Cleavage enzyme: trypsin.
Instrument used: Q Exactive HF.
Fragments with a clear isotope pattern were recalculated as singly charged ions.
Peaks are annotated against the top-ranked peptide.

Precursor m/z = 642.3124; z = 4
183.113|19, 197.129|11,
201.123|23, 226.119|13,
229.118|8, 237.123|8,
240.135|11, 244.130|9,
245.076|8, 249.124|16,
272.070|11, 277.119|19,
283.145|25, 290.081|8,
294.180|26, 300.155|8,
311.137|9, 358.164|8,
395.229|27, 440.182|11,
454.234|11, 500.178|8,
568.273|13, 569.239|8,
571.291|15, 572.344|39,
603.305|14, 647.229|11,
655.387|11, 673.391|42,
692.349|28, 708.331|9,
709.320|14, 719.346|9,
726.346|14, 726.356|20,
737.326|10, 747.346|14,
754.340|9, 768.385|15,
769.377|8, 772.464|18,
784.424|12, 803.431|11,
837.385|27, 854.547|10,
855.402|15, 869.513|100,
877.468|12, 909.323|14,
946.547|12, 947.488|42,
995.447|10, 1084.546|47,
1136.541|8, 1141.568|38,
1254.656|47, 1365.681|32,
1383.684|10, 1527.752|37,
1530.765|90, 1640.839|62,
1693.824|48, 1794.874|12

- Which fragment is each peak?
    1530.765 y12
  1693.824 y13
  1084.546 y8
  1254.656 y10
  947.488 y7
  1141.568 y9
  1365.681 y11-H2O
  692.349 y11(2+)
  395.229 y3
  294.180 y2
  283.145 internal YF-CO
  201.123 a2
  277.119 internal FE
  249.124 internal TF
  571.291 y9(2+)
  855.402 b7-H2O
  568.273 b5-H2O
  784.424 y6
  1794.874 y14
  454.234 b4-H2O
  440.182 internal YFE
  655.387 y5
  1383.684 y11
  311.137 internal YF
  244.130 internal DK
  300.155 internal ELG
  229.118 b2

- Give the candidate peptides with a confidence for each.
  {"EVDKNWTYFELGHYEFITFK": "99%"}